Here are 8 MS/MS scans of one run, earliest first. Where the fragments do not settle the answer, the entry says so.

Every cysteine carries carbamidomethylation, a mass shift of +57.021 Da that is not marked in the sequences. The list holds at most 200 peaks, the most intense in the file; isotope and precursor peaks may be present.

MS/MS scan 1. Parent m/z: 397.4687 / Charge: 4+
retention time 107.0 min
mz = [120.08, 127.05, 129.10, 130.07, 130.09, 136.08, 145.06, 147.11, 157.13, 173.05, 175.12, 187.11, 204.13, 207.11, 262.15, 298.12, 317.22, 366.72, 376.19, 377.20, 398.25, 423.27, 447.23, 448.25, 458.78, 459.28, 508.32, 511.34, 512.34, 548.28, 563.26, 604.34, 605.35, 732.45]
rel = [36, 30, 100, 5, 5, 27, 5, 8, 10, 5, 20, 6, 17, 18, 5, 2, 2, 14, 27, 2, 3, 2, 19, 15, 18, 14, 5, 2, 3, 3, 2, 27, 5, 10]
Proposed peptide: AYKVGKFPFTANSR isolated at M+1
Confidence: 0.90
Molecular formula: C74H112N20O19; Matched intensity: 36%
Fragment ions: 120.08 imm. F; 136.08 imm. Y; 175.12 y1; 207.11 a2; 262.15 y2; 376.19 y3; 377.20 y3 isotope; 447.23 y4; 448.25 int YKVG; 548.28 y5

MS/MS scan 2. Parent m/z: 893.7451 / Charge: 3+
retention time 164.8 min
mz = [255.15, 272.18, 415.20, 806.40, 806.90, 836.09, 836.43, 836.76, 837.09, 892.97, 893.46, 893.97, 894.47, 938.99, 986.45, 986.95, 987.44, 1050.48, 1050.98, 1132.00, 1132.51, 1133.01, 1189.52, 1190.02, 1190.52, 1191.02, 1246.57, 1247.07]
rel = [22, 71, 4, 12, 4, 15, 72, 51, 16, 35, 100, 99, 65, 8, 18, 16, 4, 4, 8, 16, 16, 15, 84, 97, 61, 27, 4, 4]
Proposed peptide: WIDYQNMDEAQEREHMLEAIR isolated at M+2
Confidence: 0.90
Molecular formula: C114H173N33O38S2; Matched intensity: 48%; Protein match: Allantoinase (puuE, Q88F13); Location: 130-150
Fragment ions: 272.18 a2; 415.20 b3; 806.40 y13++; 806.90 y13++ isotope; 986.45 y16++; 986.95 y16++ isotope; 1050.48 y17++; 1050.98 y17++ isotope; 1132.00 y18++; 1132.51 y18++ isotope; 1133.01 y18++ 2nd isotope; 1189.52 y19++; 1190.02 y19++ isotope; 1190.52 y19++ 2nd isotope; 1191.02 y19++ 3rd isotope

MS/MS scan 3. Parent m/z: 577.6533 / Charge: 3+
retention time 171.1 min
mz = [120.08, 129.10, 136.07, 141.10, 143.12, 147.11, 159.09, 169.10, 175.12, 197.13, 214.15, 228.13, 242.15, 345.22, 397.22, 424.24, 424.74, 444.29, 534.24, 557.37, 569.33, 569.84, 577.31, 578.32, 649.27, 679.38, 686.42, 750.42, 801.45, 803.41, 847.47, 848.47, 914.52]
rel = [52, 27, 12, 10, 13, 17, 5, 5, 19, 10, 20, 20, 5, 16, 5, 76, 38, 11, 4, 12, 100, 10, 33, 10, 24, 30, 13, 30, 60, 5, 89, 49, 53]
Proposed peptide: INVGLSGLEPAGQYALK isolated at M+1
Confidence: 0.85
Not ruled out: something else (prob. 0.15)
Molecular formula: C78H128N20O24; Matched intensity: 44%; Protein match: Gamma-butyrobetaine hydroxylase-like N-terminal domain-containing protein (PP_5002, Q88D26); Location: 56-72
Fragment ions: 129.10 y1-H2O; 136.07 imm. Y; 147.11 y1; 228.13 b2; 424.24 y8++; 424.74 y8++ isotope; 679.38 y6; 750.42 y7; 847.47 y8; 848.47 y8 isotope

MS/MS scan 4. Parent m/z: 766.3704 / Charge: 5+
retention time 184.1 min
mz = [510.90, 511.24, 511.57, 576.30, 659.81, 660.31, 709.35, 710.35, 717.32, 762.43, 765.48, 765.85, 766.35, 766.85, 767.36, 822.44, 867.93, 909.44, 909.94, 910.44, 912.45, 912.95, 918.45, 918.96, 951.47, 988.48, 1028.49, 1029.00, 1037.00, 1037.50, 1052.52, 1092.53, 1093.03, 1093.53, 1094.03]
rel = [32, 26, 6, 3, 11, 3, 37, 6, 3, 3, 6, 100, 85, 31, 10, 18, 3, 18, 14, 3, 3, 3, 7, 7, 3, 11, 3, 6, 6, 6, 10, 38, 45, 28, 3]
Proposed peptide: AAETASGYIQHHLQNLTYGQLPDGSWGFAHSAAEAK isolated at M+1
Confidence: 0.90
Molecular formula: C170H248N48O54; Matched intensity: 45%; Protein match: ATP synthase subunit a (atpB, Q88BW8); Location: 2-37
Fragment ions: 510.90 y15+++; 511.24 y15+++ isotope; 511.57 y15+++ 2nd isotope; 576.30 y6; 659.81 y13++; 660.31 y13++ isotope; 717.32 y14++; 867.93 b16++; 909.44 b17-H2O++; 909.94 b17-H2O++ isotope; 910.44 b17-H2O++ 2nd isotope; 918.45 b17++; 918.96 b17++ isotope; 988.48 y10; 1028.49 b19++; 1029.00 b19++ isotope; 1092.53 b20++; 1093.03 b20++ isotope; 1093.53 b20++ 2nd isotope; 1094.03 b20++ 3rd isotope

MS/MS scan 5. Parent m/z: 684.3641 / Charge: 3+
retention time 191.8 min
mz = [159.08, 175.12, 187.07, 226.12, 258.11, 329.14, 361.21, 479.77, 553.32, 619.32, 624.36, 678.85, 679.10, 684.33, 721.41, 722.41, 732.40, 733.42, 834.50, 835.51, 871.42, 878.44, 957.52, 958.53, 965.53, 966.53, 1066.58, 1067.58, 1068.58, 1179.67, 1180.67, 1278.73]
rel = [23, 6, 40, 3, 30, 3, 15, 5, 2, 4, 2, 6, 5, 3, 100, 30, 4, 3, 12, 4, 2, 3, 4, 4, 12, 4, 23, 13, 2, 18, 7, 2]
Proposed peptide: DAAANSELVITMLPAAAHVR isolated at M+1
Confidence: 0.95
Molecular formula: C88H148N26O28S; Matched intensity: 89%; Protein match: 3-hydroxyisobutyrate dehydrogenase (mmsB, Q88E02); Location: 52-71
Fragment ions: 159.08 a2; 175.12 y1; 187.07 b2; 258.11 b3; 329.14 b4; 361.21 y7++; 553.32 y5; 624.36 y6; 721.41 y7; 722.41 y7 isotope; 834.50 y8; 835.51 y8 isotope; 871.42 b9; 965.53 y9; 966.53 y9 isotope; 1066.58 y10; 1067.58 y10 isotope; 1068.58 y10 2nd isotope; 1179.67 y11; 1180.67 y11 isotope; 1278.73 y12

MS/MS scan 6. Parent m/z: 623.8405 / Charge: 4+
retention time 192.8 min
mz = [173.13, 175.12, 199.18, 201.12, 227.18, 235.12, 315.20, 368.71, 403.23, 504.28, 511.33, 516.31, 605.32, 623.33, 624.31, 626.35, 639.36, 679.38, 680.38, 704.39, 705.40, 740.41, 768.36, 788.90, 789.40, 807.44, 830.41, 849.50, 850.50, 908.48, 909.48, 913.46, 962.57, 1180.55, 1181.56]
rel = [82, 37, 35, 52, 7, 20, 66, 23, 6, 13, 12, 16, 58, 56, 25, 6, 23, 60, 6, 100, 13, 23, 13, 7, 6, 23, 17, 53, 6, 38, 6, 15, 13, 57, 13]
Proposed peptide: VKVDDIQDVDIADLLGRDPVPAK isolated at M+1
Confidence: 0.60
Not ruled out: something else (prob. 0.40)
Fragment ions: 201.12 y2-NH3; 315.20 y3; 511.33 y5; 626.35 y6; 740.41 y14++; 913.46 b8

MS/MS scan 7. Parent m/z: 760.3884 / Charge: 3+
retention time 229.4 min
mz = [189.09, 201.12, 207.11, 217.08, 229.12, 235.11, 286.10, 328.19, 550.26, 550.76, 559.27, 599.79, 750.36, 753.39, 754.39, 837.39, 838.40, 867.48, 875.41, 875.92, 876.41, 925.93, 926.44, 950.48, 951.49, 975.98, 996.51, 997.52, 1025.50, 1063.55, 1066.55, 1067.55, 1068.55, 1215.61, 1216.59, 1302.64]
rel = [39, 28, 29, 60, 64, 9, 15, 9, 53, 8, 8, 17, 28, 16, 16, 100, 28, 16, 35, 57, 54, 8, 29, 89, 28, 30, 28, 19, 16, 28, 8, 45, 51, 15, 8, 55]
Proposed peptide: VEVVTPEEYLGDIMGDLSRR isolated at M+1
Confidence: 0.90
Not ruled out: YAGQDKVNPGSVILSAEMMLR (prob. 0.05)
Different peptides fit this precursor.
Molecular formula: C98H160N26O34S; Matched intensity: 29%
Fragment ions under the best match: 201.12 a2; 229.12 b2; 328.19 b3; 754.39 b7; 875.92 y15++; 876.41 y15++ isotope; 926.44 y16++; 975.98 y17++; 1025.50 y18++; 1215.61 y11-NH3; 1216.59 b11

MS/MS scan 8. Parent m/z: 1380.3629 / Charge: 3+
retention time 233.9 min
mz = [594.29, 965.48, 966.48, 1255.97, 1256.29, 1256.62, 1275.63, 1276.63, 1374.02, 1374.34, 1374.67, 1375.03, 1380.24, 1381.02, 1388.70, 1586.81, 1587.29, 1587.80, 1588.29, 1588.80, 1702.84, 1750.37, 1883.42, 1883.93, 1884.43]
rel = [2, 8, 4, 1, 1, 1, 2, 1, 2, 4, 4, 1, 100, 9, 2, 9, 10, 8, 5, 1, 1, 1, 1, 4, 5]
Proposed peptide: GWKPGNPLDPQTTVGALVDTQQMNTVLSYIEAGHKDGAK isolated at M+2
Confidence: 0.55
Not ruled out: something else (prob. 0.45)
Fragment ions: 594.29 int PGNPLD; 965.48 b9; 966.48 b9 isotope; 1275.63 y12; 1276.63 y12 isotope; 1374.02 precursor-NH3+++; 1388.70 y13; 1586.81 y30++; 1702.84 y16; 1883.42 y36++; 1883.93 y36++ isotope; 1884.43 y36++ 2nd isotope

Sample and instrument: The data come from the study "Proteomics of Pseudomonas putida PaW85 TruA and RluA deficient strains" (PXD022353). The specimen is from Pseudomonas putida KT2440. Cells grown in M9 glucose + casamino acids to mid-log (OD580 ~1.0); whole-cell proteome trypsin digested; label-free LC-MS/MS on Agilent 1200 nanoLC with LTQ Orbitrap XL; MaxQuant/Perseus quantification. Sample conditions: strain: PaW85 (KT2440 isogenic); material: whole cells; genotype: truA deletion; medium: M9 glucose + casamino acids; time: mid-log phase. Protein digestion was performed with trypsin. Spectra from LTQ Orbitrap XL.